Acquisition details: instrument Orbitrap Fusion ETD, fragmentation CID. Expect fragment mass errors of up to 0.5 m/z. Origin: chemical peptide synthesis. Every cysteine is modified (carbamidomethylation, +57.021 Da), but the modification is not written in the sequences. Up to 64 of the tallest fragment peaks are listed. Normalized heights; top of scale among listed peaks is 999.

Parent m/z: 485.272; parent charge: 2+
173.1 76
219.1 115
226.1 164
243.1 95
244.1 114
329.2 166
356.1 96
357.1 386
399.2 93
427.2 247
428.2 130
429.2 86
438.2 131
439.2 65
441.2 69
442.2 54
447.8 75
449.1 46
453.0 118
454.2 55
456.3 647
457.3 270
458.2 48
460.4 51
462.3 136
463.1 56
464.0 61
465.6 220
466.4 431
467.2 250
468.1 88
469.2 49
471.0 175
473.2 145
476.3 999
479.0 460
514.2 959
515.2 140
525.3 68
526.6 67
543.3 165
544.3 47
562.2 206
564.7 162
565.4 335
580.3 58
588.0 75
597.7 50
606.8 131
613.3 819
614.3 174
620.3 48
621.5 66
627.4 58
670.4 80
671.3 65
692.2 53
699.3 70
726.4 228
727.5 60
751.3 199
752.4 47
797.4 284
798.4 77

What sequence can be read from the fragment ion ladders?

Neutral precursor mass: 968.529 Da, from m/z 485.272 at charge 2+.

The y ladder begins at 19.018 (water plus a proton) and is read from the C-terminus:
y2 219.1: +200.1 = a gap (could be A + E, or L/I + S, or T + V, in either order)
y3 356.1: +137.0 = H
y4 427.2: +71.1 = A
y5 514.2: +87.0 = S
y6 613.3: +99.1 = V
y7 726.4: +113.1 = L/I
y8 797.4: +71.0 = A
Delta (MH+ - last y): 172.1 = a gap (could be A + T, or D + G, in either order)

The b ions, taken from the N-terminus, build up from a proton (1.007):
b2 173.1: +172.1 = a gap (could be A + T, or D + G, in either order)
b3 244.1: +71.0 = A
b4 357.1: +113.0 = L/I
b5 456.3: +99.2 = V
b6 543.3: +87.0 = S
b8 751.3: +208.0 = a gap (could be A + H, in either order)
Step from the final b ion to the whole peptide (MH+ - H2O): 200.2 = a gap (could be A + E, or L/I + S, or T + V, in either order)

From these steps alone: <172.1>ALVSAH<200.1>. Each L may be isoleucine.

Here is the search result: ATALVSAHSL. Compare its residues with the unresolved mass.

Gap 172.1 -> AT (172.085)
Gap 200.1 -> SL (200.116)
Total: 968.529 Da calculated, 968.529 Da from the precursor.

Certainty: secure, 99%
Labelled peaks: precursor-H2O++ 476.3 | y5+ 514.2 | y6+ 613.3 | b5+ 456.3 | b4+ 357.1 | y8+ 797.4 | b5+ M+1 457.3 | y4+ 427.2 | y7+ 726.4 | b8+ 751.3 | a4+ 329.2 | b6+ 543.3 | b3-H2O+ 226.1 | y5+ M+1 515.2 | b5-H2O+ 438.2 | y2+ 219.1 | b3+ 244.1 | y3+ 356.1 | y8++ 399.2 | y8+ M+1 798.4 | b2+ 173.1 | b6-H2O+ 525.3 | y7+ M+1 727.5 | b6+ M+1 544.3 | b8+ M+1 752.4